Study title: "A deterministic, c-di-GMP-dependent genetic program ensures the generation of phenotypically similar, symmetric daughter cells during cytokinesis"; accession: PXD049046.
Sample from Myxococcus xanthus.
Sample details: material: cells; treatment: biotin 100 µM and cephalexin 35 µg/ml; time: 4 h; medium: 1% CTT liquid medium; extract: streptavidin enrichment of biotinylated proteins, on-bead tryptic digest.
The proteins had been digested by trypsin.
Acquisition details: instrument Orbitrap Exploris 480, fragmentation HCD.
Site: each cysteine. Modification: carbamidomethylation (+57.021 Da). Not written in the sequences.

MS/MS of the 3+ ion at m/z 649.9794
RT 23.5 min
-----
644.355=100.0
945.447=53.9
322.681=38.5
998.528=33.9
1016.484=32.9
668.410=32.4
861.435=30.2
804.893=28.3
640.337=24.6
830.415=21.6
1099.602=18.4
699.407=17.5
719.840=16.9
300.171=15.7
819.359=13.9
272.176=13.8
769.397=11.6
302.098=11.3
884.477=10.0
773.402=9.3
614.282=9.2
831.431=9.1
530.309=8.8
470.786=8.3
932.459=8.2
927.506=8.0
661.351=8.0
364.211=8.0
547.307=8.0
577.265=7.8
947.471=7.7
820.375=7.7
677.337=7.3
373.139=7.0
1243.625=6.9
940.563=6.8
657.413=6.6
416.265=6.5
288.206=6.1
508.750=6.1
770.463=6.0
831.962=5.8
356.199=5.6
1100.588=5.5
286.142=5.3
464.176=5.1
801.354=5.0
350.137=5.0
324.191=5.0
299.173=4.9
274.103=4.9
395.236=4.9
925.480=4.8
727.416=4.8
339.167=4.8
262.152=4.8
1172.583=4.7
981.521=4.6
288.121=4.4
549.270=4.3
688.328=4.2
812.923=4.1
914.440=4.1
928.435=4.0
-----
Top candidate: DAYGGIQGGLAN[Deamidated]GEPMQIR
Match probability: 99%
Modified residues: deamidation on N12; Calculated mass: 1946.9156 Da; Precursor error: +0.4 ppm; Share of listed intensity explained: 47%; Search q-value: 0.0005; Species: Myxococcus xanthus; Order not shown by the fragments: D1-Y3, I18-R19
Fragment ions: y(2) 288.206 | internal-GIQ 299.173 | internal-N[Deamidated]GE 302.098 | y(5)^2 322.681 | b(3) 350.137 | internal-AN[Deamidated]GE 373.139 | y(3) 416.265 | b(5) 464.176 | y(9)^2 508.750 | y(4) 547.307 | a(6) 549.270 | b(6) 577.265 | y(5) 644.355 | y(13)-H2O^2 677.337 | y(6) 773.402 | b(9)-H2O 801.354 | b(9) 819.359 | y(7) 830.415 | b(10)-H2O 914.440 | y(8)-NH3 928.435 | b(10) 932.459 | y(8) 945.447 | y(9) 1016.484 | y(12) 1243.625